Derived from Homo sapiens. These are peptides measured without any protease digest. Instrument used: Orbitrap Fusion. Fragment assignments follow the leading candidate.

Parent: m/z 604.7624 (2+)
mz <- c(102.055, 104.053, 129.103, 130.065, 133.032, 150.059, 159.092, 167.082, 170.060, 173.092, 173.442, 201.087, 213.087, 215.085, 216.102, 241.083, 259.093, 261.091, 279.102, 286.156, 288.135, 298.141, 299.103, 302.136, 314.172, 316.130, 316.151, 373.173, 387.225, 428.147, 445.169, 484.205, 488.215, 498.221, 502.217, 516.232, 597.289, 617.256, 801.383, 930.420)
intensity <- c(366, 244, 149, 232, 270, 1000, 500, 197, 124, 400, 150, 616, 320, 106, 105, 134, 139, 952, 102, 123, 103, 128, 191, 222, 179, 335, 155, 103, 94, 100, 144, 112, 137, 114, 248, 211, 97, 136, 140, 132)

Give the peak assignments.
y1 150.059
y2 279.102
b2 201.087
b3 314.172
b5 516.232
b7 801.383
b8 930.420
y2-H2O 261.091
b5-H2O 498.221
b6-H2O 597.289
a2 173.092
int EE-H2O 241.083
int EE 259.093
int VW 286.156
int WE-CO 288.135
int ISD-H2O 298.141
int SDV 302.136
int WE 316.130
int ISD 316.151
int SDVW 488.215
E immonium 102.055
M immonium 104.053
W immonium 159.092

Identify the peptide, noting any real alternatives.
AEISDVWEEM
Conf.: confident, 99%

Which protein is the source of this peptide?
Spectrin beta chain, non-erythrocytic 1 (SPTBN1, Q01082), residues 1038 to 1047.